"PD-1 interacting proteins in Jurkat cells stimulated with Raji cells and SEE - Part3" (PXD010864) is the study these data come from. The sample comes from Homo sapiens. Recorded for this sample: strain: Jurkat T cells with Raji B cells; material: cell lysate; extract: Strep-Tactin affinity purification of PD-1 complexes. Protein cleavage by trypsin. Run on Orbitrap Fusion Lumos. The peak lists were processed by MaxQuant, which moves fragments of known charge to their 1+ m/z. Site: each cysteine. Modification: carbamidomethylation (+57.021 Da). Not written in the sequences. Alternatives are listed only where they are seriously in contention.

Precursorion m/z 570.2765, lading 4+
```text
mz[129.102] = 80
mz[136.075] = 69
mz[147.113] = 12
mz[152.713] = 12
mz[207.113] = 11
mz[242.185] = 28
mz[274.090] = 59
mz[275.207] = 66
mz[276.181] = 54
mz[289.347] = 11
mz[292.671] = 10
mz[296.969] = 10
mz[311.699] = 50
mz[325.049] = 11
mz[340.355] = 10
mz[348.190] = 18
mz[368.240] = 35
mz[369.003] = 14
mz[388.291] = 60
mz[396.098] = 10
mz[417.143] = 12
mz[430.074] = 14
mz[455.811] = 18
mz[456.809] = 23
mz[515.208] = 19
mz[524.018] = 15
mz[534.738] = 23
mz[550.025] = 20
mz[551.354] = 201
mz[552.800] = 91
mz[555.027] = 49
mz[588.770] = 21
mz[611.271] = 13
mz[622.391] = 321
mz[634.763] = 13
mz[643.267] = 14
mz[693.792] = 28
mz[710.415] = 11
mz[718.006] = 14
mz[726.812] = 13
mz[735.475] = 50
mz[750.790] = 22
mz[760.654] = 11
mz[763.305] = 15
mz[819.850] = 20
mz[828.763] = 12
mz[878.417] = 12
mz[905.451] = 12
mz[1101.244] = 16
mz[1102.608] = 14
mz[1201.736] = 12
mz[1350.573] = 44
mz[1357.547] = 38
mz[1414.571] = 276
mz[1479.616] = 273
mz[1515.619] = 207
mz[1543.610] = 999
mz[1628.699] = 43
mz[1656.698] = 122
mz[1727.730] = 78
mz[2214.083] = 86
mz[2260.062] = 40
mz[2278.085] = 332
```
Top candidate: ADLEM[Oxidation]QIESLTEELAYLKK plus a calcium ion in place of two protons (+37.947 Da), site not determined
Probability correct: 40%
Other contenders: anything else [60%]
Neutral mass: 2277.077 Da
What each peak is: 147.113 [y1]; 275.207 [y2]; 388.291 [y3]; 551.354 [y4]; 276.181 [y4++]; 622.391 [y5]; 311.699 [y5++]; 735.475 [y6]; 368.240 [y6++]; 1414.571 [b12]; 1543.610 [b13]; 1656.698 [b14]; 1727.730 [b15]; 129.102 [y1-H2O]; 1350.573 [b12-CH4SO]; 1479.616 [b13-CH4SO]; 1515.619 [a13]; 1628.699 [a14]; 2278.085 [p]; 242.185 [internal-LK]; 348.190 [internal-LAY]; 136.075 [imm Y]